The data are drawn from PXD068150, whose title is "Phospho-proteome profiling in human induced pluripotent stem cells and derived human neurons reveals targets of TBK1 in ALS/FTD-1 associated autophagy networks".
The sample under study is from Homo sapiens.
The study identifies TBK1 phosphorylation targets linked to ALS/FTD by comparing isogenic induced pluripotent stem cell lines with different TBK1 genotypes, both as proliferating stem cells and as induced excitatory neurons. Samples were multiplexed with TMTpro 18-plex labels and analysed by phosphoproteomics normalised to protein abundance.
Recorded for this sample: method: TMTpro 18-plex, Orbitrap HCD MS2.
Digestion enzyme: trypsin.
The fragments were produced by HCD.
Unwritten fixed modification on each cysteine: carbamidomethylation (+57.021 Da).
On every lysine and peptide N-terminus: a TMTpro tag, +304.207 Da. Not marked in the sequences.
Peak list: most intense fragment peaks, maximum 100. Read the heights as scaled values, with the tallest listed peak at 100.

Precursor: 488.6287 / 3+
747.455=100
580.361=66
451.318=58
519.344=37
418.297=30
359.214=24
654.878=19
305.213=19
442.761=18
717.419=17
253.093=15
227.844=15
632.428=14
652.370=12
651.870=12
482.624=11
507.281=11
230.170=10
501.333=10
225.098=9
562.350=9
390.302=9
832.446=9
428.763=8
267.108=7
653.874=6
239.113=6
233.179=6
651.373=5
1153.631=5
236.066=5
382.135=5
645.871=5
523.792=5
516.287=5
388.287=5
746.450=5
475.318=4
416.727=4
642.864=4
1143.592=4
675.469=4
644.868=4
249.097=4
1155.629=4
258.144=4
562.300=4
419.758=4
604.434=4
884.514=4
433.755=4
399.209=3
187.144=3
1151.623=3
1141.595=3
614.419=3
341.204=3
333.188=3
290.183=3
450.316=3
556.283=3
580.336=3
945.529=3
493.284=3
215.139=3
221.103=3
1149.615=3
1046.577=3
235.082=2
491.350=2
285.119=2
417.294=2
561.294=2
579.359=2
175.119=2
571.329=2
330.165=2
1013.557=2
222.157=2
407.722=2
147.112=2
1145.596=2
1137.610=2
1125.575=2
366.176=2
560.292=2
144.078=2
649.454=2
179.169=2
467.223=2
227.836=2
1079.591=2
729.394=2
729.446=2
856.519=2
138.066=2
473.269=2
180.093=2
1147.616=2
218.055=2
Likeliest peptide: LTLDHEK, probability 99%
Modified residues: only the fixed ones
Elemental formula: C53[13C]14H112N12[15N]4O19
Calculated mass: 1462.8641 Da
Error: +0.1 ppm
Intensity explained: 69%
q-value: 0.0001
Protein: U3 small nucleolar ribonucleoprotein protein MPP10 (MPHOSPH10, O00566)
Protein positions: 458-464
Organism: Homo sapiens
Neutral mass: 1462.864 Da
Order not fixed by the main ion series: none
Interpreted peaks: 451.32 y1, 580.36 y2, 717.42 y3, 359.21 y3^2, 832.45 y4, 416.73 y4^2, 945.53 y5, 473.27 y5^2, 1046.58 y6, 523.79 y6^2, 418.30 b1, 519.34 b2, 632.43 b3, 747.46 b4, 884.51 b5, 442.76 b5^2, 1013.56 b6, 507.28 b6^2, 562.35 y2-18, 407.72 y4-18^2, 501.33 b2-18, 614.42 b3-18, 729.45 b4-18, 433.76 b5-18^2, 390.30 a1, 491.35 a2, 604.43 a3, 856.52 a5, 482.62 p-18^3, 187.14 int TL-28, 215.14 int TL, 225.10 int DH-28, 239.11 int HE-28, 249.10 int HE-18, 253.09 int DH, 267.11 int HE, 330.17 int TLD, 366.18 int LDH, 382.14 int DHE, 467.22 int TLDH, 305.21 tag ion